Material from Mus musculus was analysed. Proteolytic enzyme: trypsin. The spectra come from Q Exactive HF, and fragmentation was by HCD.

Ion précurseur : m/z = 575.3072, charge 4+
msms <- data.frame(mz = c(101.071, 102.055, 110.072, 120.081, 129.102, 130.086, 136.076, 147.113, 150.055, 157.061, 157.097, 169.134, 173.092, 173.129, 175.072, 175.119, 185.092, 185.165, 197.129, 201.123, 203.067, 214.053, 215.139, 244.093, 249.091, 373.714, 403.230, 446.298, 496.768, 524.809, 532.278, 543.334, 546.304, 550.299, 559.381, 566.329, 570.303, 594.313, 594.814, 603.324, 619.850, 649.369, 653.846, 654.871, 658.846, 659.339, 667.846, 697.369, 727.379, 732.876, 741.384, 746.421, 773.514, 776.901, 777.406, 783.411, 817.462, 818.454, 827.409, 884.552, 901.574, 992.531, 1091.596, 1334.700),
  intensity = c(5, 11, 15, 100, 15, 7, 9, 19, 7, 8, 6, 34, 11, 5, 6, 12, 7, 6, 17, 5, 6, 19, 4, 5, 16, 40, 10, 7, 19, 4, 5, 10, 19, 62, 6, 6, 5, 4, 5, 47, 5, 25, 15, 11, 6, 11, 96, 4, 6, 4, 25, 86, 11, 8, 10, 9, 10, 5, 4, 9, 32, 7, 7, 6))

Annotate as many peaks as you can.
175.119 (y1 +R), 403.230 (y3 +VE), 550.299 (y4 +F), 649.369 (y5 +V), 746.421 (y6 +P), 373.714 (y6^2), 817.462 (y7 +A), 653.846 (y11^2), 173.092 (b2 +AT), 992.531 (b9), 496.768 (b9^2), 1091.596 (b10 +V), 546.304 (b10^2), 603.324 (b11^2 +N), 667.846 (b12^2 +E), 741.384 (b13^2 +F), 776.901 (b14^2 +A), 594.313 (b11-H2O^2), 594.814 (b11-NH3^2), 658.846 (b12-H2O^2), 169.134 (int. PV-CO), 173.129 (int. TV-CO), 197.129 (int. PV), 201.123 (int. TV), 244.093 (int. NE), 102.055 (Imm-E), 110.072 (Imm-H), 120.081 (Imm-F), 777.406 (b14^2 isotope)

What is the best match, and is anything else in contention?
  ATVHVRVNDVNEFAPVFVER, 99%